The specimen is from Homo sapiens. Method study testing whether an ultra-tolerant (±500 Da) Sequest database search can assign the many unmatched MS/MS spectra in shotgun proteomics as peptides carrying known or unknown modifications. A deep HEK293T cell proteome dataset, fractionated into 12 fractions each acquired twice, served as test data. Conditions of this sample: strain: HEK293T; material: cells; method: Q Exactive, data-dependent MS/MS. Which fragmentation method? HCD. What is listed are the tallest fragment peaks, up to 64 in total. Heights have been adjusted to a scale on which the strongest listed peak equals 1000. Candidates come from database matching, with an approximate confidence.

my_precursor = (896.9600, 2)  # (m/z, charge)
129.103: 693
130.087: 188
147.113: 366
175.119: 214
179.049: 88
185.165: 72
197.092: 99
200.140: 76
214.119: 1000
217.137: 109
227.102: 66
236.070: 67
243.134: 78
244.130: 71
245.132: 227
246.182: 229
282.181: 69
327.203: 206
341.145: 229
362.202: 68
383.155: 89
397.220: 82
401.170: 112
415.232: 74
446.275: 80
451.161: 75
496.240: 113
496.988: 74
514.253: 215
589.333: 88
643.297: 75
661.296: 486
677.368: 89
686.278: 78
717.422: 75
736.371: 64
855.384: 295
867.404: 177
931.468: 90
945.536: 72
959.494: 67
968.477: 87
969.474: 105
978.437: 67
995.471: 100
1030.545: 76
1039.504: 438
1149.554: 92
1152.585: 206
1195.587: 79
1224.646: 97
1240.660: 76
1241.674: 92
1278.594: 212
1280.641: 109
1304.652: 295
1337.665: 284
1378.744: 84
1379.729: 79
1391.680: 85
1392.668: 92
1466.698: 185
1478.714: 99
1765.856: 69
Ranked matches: {"VNIEGGAIALGHPLGASGC[Carbamidomethyl]": 0.99}
Modifications: carbamidomethylation on C19
Elemental formula: C76H125N23O25S
Calculated monoisotopic mass: 1791.8938 Da
Precursor mass error: +6.5 ppm
Intensity explained: 37%
Protein match: Acetyl-CoA acetyltransferase, cytosolic (ACAT2, Q9BWD1)
Protein positions: 342-360
Species: Homo sapiens
Observed mass: 1791.905 Da
Order taken from the database: V1-N2, G6-A7, A9-L10, G11-H12, P13-L14, G15-S17
Assigned peaks:
179.049: y1
236.070: y2
451.161: y5
661.296: y7
855.384: y9
1039.504: y11
1152.585: y12
1280.641: y14
1337.665: y15
1466.698: y16
214.119: b2
327.203: b3
197.092: b2-NH3
496.240: b5-NH3